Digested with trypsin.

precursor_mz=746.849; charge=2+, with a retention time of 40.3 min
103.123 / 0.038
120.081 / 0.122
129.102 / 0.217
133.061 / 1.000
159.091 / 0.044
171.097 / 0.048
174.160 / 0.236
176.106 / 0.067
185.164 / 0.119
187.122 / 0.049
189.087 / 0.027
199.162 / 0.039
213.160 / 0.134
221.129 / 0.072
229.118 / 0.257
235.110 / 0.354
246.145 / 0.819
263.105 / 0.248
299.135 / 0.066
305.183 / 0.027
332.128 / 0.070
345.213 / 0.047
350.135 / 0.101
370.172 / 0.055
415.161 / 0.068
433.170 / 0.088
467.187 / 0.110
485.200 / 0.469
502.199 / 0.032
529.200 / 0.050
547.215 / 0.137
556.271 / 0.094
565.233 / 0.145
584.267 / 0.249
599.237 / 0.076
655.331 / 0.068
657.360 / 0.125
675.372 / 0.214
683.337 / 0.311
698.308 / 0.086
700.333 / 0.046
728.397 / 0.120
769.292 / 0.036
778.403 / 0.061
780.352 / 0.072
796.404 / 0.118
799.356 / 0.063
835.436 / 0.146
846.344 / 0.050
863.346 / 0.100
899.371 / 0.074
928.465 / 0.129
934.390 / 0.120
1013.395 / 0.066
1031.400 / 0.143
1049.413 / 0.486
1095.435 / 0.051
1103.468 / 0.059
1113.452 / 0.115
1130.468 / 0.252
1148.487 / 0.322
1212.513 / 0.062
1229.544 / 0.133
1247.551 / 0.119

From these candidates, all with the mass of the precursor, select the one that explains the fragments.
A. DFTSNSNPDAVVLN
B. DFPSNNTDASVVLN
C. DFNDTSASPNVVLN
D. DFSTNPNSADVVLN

Choose D, DFSTNPNSADVVLN. The b and y ions that match come to 10 for A, 7 for B, 7 for C and 12 for D.

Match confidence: 99%
Peak annotations: 133.061 -> y1, 246.145 -> y2, 345.213 -> y3, 928.465 -> y9, 263.105 -> b2, 350.135 -> b3, 565.233 -> b5, 863.346 -> b8, 934.390 -> b9, 1049.413 -> b10, 1148.487 -> b11, 1247.551 -> b12, 229.118 -> y2-NH3, 332.128 -> b3-H2O, 433.170 -> b4-H2O, 547.215 -> b5-H2O, 1031.400 -> b10-H2O, 1130.468 -> b11-H2O, 1229.544 -> b12-H2O, 235.110 -> a2, 185.164 -> int VL-CO, 189.087 -> int ST, 213.160 -> int VL, 299.135 -> int PNS, 370.172 -> int PNSA, 485.200 -> int PNSAD, 584.267 -> int PNSADV, 120.081 -> imm(F)